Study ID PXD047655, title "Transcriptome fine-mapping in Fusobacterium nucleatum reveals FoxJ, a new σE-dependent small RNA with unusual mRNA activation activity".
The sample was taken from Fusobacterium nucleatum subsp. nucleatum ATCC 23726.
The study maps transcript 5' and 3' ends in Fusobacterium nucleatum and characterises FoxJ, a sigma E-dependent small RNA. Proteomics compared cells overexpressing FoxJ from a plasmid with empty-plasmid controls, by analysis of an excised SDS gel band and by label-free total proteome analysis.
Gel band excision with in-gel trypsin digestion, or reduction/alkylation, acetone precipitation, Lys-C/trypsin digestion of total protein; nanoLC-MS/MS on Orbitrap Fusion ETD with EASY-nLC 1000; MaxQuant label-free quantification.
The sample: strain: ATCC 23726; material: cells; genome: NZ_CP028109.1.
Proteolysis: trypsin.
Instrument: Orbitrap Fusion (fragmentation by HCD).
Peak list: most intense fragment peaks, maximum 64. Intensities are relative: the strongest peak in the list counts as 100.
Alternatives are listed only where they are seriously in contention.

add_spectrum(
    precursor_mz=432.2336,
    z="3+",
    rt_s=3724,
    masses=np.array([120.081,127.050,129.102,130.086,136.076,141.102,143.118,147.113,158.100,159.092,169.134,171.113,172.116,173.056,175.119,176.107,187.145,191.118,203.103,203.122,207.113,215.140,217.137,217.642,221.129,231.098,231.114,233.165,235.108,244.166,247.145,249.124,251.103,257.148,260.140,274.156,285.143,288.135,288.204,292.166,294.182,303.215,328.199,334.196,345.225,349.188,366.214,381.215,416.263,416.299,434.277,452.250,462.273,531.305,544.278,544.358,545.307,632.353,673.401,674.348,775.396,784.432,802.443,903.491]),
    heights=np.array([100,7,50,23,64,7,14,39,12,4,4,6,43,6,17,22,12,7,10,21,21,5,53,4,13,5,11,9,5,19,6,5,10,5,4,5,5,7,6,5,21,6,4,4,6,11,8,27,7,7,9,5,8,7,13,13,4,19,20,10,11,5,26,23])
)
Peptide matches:
* MIFTEEQLRK | 99%
Molecular formula: C57H95N15O17S
Backbone bonds with an ion: 7 of 9
Source protein: Uncharacterized protein (HMPREF0397_1984, D5RFJ9)
Taxon: Fusobacterium nucleatum
Peaks accounted for: 120.081 -> F immonium, 217.137 -> a2, 129.102 -> y1-H2O, 147.113 -> y1, 802.443 -> y6, 130.086 -> y1-NH3, 903.491 -> y7, 673.401 -> y5, 544.358 -> y4, 416.299 -> y3, 303.215 -> y2, 452.250 -> y7++, 784.432 -> y6-H2O, 328.199 -> y5-H2O++